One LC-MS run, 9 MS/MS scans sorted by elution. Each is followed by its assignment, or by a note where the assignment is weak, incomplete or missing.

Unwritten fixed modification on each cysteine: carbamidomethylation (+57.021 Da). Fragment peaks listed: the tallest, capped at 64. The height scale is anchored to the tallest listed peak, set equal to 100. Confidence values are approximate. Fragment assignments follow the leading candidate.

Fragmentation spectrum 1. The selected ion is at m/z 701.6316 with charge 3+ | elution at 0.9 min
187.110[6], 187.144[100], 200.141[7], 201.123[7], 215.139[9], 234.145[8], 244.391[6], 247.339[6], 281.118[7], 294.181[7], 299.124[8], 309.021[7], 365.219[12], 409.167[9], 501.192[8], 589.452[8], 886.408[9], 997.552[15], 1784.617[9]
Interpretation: no peptide assigned
Neutral mass: 2101.873 Da

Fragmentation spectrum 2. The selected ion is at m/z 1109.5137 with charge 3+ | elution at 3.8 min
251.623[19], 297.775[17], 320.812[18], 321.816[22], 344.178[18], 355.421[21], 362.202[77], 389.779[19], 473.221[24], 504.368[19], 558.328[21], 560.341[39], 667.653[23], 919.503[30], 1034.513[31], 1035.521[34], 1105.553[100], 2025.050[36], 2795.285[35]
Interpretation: unassigned
Neutral mass: 3325.519 Da

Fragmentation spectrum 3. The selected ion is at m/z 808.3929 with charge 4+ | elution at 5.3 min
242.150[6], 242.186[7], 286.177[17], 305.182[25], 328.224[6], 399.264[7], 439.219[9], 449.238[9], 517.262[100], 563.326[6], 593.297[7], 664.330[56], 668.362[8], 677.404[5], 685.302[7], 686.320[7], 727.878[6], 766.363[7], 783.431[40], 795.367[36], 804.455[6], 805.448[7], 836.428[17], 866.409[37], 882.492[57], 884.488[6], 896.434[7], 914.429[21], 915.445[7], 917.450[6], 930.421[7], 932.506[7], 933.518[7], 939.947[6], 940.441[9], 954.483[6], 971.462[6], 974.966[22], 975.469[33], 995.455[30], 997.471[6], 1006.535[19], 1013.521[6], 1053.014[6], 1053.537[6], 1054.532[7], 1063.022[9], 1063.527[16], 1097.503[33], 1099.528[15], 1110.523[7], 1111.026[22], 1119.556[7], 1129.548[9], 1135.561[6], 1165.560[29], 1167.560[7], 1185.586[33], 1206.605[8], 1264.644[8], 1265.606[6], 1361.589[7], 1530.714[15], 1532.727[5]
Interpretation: no peptide assigned
Neutral mass: 3229.542 Da
Some peaks fit a peptide that may have been co-isolated: TLLKPDDVMDGVASM[Oxidation]IHEVGIEAMFPDGTK/4 at m/z 808.89, with 305.182 [y3], 328.224 [b3], 517.262 [y5], 664.330 [y6], 795.367 [y7], 866.409 [y8], 882.492 [b8], 995.455 [y9], 1165.560 [y11], 1185.586 [b11]

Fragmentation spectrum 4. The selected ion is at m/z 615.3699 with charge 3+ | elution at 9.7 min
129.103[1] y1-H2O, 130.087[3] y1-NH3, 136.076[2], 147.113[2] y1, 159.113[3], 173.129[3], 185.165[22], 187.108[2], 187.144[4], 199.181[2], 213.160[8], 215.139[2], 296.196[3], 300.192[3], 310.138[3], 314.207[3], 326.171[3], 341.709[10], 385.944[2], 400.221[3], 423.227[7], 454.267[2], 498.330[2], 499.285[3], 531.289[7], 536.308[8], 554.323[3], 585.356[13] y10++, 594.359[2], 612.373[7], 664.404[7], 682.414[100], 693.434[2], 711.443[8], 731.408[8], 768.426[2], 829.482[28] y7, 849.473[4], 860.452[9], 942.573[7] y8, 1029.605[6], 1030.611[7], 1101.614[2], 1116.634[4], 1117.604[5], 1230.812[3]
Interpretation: KGLTKFLNLILDNQVK
Confidence: low
Neutral mass: 1843.088 Da

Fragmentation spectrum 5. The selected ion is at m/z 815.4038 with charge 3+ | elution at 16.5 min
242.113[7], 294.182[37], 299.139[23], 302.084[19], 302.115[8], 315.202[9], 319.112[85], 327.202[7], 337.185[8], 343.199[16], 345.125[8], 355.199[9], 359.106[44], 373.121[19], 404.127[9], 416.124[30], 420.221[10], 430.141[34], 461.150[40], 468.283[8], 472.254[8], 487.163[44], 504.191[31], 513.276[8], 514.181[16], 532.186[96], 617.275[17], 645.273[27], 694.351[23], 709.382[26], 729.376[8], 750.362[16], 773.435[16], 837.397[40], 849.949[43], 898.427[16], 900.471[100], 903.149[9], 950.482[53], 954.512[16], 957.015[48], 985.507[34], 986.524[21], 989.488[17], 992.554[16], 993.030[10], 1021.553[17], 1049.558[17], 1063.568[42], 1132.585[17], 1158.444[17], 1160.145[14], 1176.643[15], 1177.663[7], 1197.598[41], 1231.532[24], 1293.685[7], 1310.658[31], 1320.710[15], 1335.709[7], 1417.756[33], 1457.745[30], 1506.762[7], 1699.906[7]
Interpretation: none found
Neutral mass: 2443.190 Da

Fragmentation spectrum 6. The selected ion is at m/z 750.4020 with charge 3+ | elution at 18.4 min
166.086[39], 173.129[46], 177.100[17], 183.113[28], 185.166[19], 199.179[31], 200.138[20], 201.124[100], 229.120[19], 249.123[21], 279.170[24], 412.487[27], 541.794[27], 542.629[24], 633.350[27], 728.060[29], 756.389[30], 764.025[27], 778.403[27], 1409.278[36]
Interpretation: unidentified
Neutral mass: 2248.184 Da

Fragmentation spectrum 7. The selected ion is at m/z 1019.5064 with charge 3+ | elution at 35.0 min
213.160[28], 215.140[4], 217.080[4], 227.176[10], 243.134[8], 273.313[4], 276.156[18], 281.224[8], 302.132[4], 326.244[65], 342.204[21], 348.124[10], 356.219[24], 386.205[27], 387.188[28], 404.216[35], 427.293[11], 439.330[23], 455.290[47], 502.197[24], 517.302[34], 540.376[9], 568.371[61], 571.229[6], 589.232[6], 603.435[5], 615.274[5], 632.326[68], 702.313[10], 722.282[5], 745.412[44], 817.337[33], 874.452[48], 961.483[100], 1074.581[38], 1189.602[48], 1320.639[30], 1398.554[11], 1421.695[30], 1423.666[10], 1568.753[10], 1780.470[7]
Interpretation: unassigned
Neutral mass: 3055.497 Da

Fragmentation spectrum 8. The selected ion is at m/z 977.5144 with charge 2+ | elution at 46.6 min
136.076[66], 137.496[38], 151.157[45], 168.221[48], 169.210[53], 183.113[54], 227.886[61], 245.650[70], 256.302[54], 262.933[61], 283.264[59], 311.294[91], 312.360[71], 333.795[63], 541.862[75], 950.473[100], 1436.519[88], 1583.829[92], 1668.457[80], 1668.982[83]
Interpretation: none found
Neutral mass: 1953.014 Da

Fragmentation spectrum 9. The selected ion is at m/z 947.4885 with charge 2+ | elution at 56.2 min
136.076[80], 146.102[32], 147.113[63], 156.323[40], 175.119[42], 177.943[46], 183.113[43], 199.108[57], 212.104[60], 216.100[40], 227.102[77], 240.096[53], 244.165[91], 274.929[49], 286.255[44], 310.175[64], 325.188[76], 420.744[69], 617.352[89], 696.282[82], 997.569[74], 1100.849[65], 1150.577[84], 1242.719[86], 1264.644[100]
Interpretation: no peptide assigned
Neutral mass: 1892.962 Da

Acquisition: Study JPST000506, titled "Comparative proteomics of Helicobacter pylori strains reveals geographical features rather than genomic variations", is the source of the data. Experimental condition: organism: Helicobacter pylori. Proteolytic enzyme: trypsin.